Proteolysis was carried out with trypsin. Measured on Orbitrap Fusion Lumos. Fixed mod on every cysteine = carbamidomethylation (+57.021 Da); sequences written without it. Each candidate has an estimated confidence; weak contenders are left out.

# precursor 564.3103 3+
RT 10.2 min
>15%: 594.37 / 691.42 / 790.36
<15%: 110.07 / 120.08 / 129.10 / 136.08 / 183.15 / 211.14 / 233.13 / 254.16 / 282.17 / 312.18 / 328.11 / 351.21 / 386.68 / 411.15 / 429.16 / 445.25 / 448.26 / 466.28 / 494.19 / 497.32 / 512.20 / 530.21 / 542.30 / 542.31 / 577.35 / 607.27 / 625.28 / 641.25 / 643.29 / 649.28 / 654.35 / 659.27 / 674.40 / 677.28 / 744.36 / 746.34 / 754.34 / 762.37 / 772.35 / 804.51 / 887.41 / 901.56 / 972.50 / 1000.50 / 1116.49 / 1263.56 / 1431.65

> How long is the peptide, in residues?
A total of 15 residues.

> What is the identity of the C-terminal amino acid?
Residue: lysine (K).

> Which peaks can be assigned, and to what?
497.32: y4, 594.37: y5, 691.42: y6, 804.51: y7, 901.56: y8, 211.14: b2, 643.29: b6, 790.36: b7, 887.41: b8, 1000.50: b9, 129.10: y1-H2O, 577.35: y5-NH3, 674.40: y6-NH3, 625.28: b6-H2O, 772.35: b7-H2O, 183.15: a2, 762.37: a7, 972.50: a9, 254.16: internal-PR, 328.11: internal-PDD, 351.21: internal-PPR, 429.16: internal-PDDT, 530.21: internal-PDDTT, 677.28: internal-PDDTTF, 120.08: immonium F

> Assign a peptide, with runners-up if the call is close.
- LPDDTTFPLPPPRPK: 0.98

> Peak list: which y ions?
y4, y5, y6, y7 and y8.

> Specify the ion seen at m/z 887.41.
The peak at m/z 887.41 comes from b8, that is, the first 8 residues (LPDDTTFP), charge 1+.